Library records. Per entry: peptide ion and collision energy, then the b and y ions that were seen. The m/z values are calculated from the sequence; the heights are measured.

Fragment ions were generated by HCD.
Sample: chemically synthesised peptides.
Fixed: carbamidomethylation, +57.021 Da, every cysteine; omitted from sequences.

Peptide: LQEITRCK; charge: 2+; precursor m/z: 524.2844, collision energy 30
806.419 (100) (y(6)),
242.150 (41) (b(2)),
467.742 (30) (y(7)++),
677.376 (26) (y(5)),
564.292 (21) (y(4)),
371.193 (19) (b(3)),
403.713 (7) (y(6)++),
934.477 (7) (y(7)),
307.143 (4) (y(2)),
463.245 (4) (y(3)),
147.113 (3) (y(1)),
741.425 (3) (b(6)),
901.456 (3) (b(7)),
484.277 (1) (b(4))

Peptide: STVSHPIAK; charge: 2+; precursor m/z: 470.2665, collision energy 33
428.287 (100) (y(4)),
652.378 (58) (y(6)),
751.446 (40) (y(7)),
189.087 (31) (b(2)),
218.150 (31) (y(2)),
147.113 (25) (y(1)),
565.346 (13) (y(5)),
376.227 (11) (y(7)++),
326.692 (8) (y(6)++),
283.176 (7) (y(5)++),
512.246 (7) (b(5)),
331.234 (5) (y(3)),
426.751 (5) (y(8)++),
722.383 (5) (b(7)),
609.299 (4) (b(6)),
288.155 (3) (b(3)),
793.420 (3) (b(8)),
852.494 (3) (y(8)),
375.187 (2) (b(4))

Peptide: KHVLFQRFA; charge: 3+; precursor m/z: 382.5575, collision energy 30
521.283 (100) (y(4)),
668.352 (72) (y(5)),
365.230 (45) (b(3)),
393.224 (33) (y(3)),
266.161 (22) (b(2)),
478.314 (19) (b(4)),
334.679 (8) (y(5)++),
781.436 (8) (y(6)),
391.221 (5) (y(6)++),
239.660 (4) (b(4)++),
455.275 (4) (b(7)++),
313.195 (3) (b(5)++),
377.224 (2) (b(6)++),
509.285 (2) (y(8)++),
625.382 (2) (b(5))

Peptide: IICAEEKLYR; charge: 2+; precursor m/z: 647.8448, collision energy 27
534.761 (100) (y(8)++),
1068.514 (67) (y(8)),
591.303 (44) (y(9)++),
908.484 (26) (y(7)),
227.175 (21) (b(2)),
387.206 (13) (b(3)),
837.446 (13) (y(6)),
579.361 (10) (y(4)),
708.404 (10) (y(5)),
175.119 (5) (y(1)),
338.182 (5) (y(2)),
451.266 (5) (y(3)),
1181.598 (3) (y(9))

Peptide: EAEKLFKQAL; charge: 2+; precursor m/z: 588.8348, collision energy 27
458.225 (100) (b(4)),
523.287 (67) (b(9)++),
571.309 (67) (b(5)),
132.102 (42) (y(1)),
846.472 (42) (b(7)),
203.139 (33) (y(2)),
459.293 (33) (y(4)),
524.313 (33) (y(9)++),
606.361 (33) (y(5)),
201.087 (25) (b(2)),
487.769 (25) (b(8)++),
718.377 (25) (b(6)),
719.445 (25) (y(6))

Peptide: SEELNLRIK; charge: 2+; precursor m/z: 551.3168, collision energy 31
217.082 (100) (b(2)),
643.425 (82) (y(5)),
885.552 (81) (y(7)),
756.509 (66) (y(6)),
346.124 (56) (b(3)),
443.279 (32) (y(7)++),
529.382 (26) (y(4)),
416.298 (19) (y(3)),
842.437 (13) (b(7)),
147.113 (12) (y(1)),
507.801 (12) (y(8)++),
260.197 (8) (y(2)),
378.758 (8) (y(6)++),
459.209 (6) (b(4)),
955.521 (6) (b(8)),
421.722 (4) (b(7)++),
322.216 (2) (y(5)++),
573.251 (2) (b(5)),
686.336 (2) (b(6)),
1014.594 (2) (y(8))

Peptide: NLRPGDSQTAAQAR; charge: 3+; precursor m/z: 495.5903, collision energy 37
445.252 (100) (y(4)),
516.289 (97) (y(5)),
617.337 (83) (y(6)),
653.337 (70) (b(6)),
384.235 (37) (b(3)),
374.215 (34) (y(3)),
175.119 (28) (y(1)),
740.369 (26) (b(7)),
246.156 (17) (y(2)),
868.427 (15) (b(8)),
629.318 (12) (y(12)++),
228.134 (9) (b(2)),
620.307 (6) (b(12)++),
370.688 (4) (b(7)++),
538.310 (4) (b(5)),
745.395 (4) (y(7)),
327.172 (3) (b(6)++),
685.860 (3) (y(13)++),
832.427 (3) (y(8)),
434.717 (2) (b(8)++),
969.475 (2) (b(9)),
223.130 (1) (y(4)++),
258.648 (1) (y(5)++),
1101.528 (1) (y(11))

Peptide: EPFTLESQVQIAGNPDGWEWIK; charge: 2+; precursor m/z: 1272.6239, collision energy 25
1272.647 (100) (b(11)),
1030.499 (14) (y(8)),
1201.564 (13) (y(10)),
1031.504 (9) (b(9)),
1513.743 (8) (y(13)),
1514.749 (6) (b(14)),
818.420 (5) (y(6)),
1385.685 (4) (y(12)),
717.345 (3) (b(6)),
575.319 (2) (y(4)),
932.436 (2) (b(8)),
1159.563 (2) (b(10)),
1343.684 (2) (b(12)),
1612.812 (2) (y(14)),
1827.902 (2) (y(16)),
446.276 (1) (y(3)),
588.303 (1) (b(5)),
1956.945 (1) (y(17))

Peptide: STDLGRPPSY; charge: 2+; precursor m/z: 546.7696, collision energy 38
676.341 (100) (y(6)),
904.452 (71) (y(8)),
463.219 (56) (y(4)),
789.425 (56) (y(7)),
304.114 (24) (b(3)),
189.087 (21) (b(2)),
366.166 (9) (y(3)),
630.321 (8) (b(6)),
619.320 (7) (y(5)),
182.081 (6) (y(1)),
269.113 (3) (y(2)),
911.458 (2) (b(9)),
1005.500 (2) (y(9)),
417.198 (1) (b(4))

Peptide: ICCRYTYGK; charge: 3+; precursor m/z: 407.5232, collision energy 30
554.239 (100) (y(8)++),
204.134 (39) (y(2)),
474.224 (29) (y(7)++),
147.113 (19) (y(1)),
367.198 (13) (y(3)),
468.245 (5) (y(4)),
787.410 (4) (y(6)),
274.122 (3) (b(2)),
631.309 (2) (y(5)),
854.365 (2) (b(6)),
947.440 (2) (y(7))

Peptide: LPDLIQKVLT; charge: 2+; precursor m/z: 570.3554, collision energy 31
326.171 (100) (b(3)),
513.813 (93) (y(9)++),
439.255 (52) (b(4)),
907.561 (51) (b(8)),
233.150 (43) (y(2)),
454.284 (43) (b(8)++),
808.493 (43) (b(7)),
120.066 (37) (y(1)),
680.398 (32) (b(6)),
211.144 (30) (b(2)),
929.567 (28) (y(8)),
588.372 (27) (y(5)),
460.313 (23) (y(4)),
701.456 (21) (y(6)),
1026.619 (18) (y(9))